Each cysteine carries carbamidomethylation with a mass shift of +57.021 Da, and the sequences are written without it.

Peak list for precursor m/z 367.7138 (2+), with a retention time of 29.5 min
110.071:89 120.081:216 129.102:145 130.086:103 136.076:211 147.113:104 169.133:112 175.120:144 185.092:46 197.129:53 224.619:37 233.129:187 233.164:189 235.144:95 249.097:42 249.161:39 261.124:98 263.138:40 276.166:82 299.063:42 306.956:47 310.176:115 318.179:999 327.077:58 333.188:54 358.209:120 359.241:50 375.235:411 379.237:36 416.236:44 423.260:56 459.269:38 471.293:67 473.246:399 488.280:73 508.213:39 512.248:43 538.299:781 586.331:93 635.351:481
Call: VPYVTR, 99%
Mods: none
Formula: C34H55N9O9
Share of listed intensity explained: 63%
Precursor neutral mass: 733.413 Da
Order taken from the database: none
Fragment annotation:
110.071 89 unknown
120.081 216 unknown
129.102 145 unknown
130.086 103 unknown
136.076 211 imm. Y
147.113 104 unknown
169.133 112 a(2)
175.120 144 y(1)
185.092 46 unknown
197.129 53 b(2)
224.619 37 unknown
233.129 187 PY-CO internal
233.164 189 unknown
235.144 95 YV-CO internal
249.097 42 unknown
249.161 39 unknown
261.124 98 PY internal
263.138 40 YV internal
276.166 82 y(2)
299.063 42 unknown
306.956 47 unknown
310.176 115 unknown
318.179 999 y(5)++
327.077 58 unknown
333.188 54 unknown
358.209 120 y(3)-NH3
359.241 50 unknown
375.235 411 y(3)
379.237 36 unknown
416.236 44 unknown
423.260 56 unknown
459.269 38 unknown
471.293 67 unknown
473.246 399 unknown
488.280 73 unknown
508.213 39 unknown
512.248 43 unknown
538.299 781 y(4)
586.331 93 unknown
635.351 481 y(5)

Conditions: The analysed material came from Homo sapiens. The peptides come from proteins digested with trypsin. The fragmentation method was HCD.